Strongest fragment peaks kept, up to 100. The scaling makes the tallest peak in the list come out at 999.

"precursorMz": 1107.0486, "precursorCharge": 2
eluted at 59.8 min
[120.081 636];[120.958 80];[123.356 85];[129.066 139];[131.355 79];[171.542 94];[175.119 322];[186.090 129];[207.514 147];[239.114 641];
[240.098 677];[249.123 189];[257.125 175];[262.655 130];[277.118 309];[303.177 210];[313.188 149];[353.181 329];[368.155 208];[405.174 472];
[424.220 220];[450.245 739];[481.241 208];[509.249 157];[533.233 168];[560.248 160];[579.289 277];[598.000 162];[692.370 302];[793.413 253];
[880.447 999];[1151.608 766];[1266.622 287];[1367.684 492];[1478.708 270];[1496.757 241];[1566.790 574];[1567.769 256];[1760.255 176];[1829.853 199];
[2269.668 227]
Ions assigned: y1 +R (175.12), y2 +Q (303.18), y3 +F (450.25), y4 +E (579.29), y5 +L (692.37), y6 +T (793.41), y7 +S (880.45), y10 +GTL (1151.61), y11 +D (1266.62), y12 +T (1367.68), y14 +AQ (1566.79), b2 +FE (277.12), b3 +Q (405.17), b4 +Q (533.23), y13-NH3 (1478.71), a2 (249.12), internal QQ (257.13), internal QLA (313.19), Imm-F (120.08)
Peptide: FEQQLAQTDGTLSTLEFQR with an M+1 precursor (90%)
Modifications: none; Molecular formula: C96H150N26O34; Intensity explained: 62%; Backbone bonds with an ion: 14 of 18; Source protein: Charged multivesicular body protein 4a (CHMP4A, Q9BY43); Protein positions: 72-90; Order not fixed by the main ion series: F1-E2, A6-Q7, G10-L12

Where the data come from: Sample organism: Homo sapiens. Peptides were generated by digestion with trypsin. Note that fragmentation was by HCD.